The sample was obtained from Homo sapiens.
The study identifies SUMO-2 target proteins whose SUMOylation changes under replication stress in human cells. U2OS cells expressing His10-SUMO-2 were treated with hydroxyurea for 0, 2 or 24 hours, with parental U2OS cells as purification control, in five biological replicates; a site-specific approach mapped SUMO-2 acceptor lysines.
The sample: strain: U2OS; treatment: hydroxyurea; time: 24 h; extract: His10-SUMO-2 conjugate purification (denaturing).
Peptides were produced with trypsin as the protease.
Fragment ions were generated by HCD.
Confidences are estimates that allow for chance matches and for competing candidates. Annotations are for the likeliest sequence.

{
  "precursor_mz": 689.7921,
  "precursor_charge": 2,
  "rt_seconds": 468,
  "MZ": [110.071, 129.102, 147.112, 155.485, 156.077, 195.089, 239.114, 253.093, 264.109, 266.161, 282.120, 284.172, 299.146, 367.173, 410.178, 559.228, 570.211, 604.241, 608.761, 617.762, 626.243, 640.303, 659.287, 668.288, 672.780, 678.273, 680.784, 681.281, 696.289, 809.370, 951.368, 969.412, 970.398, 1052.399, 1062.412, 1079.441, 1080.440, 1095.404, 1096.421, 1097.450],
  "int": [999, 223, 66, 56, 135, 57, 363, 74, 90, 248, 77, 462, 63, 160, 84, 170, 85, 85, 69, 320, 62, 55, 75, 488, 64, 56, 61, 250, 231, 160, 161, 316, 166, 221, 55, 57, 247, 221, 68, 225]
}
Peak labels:
mz,ion
147.11,y1 +K
284.17,y2 +H
559.23,y4 +C[Carbamidomethyl]D
696.29,y5 +H
809.37,y6 +L
969.41,y7 +C[Carbamidomethyl]
1097.45,y8 +Q
617.76,y9^2+ +H
282.12,b2 +[Carbamyl]-TH
410.18,b3 +Q
570.21,b4 +C[Carbamidomethyl]
1095.40,b8
129.10,y1-18
266.16,y2-18
678.27,y5-18
1079.44,y8-18
1080.44,y8-17
608.76,y9-18^2+
264.11,b2-18
680.78,p-18^2+
681.28,p-17^2+
253.09,internal-DH
110.07,immonium H
Best hit: [Carbamyl]-THQC[Carbamidomethyl]LHC[Carbamidomethyl]DHK, firm
Mods: carbamylation on the N-terminus, carbamidomethylation on C4 and carbamidomethylation on C7; Precursor mass error: +2.2 ppm; Matched intensity: 67%; Bond coverage: 8 of 9; Observed mass: 1377.570 Da; Stretches of unproven order: C7-D8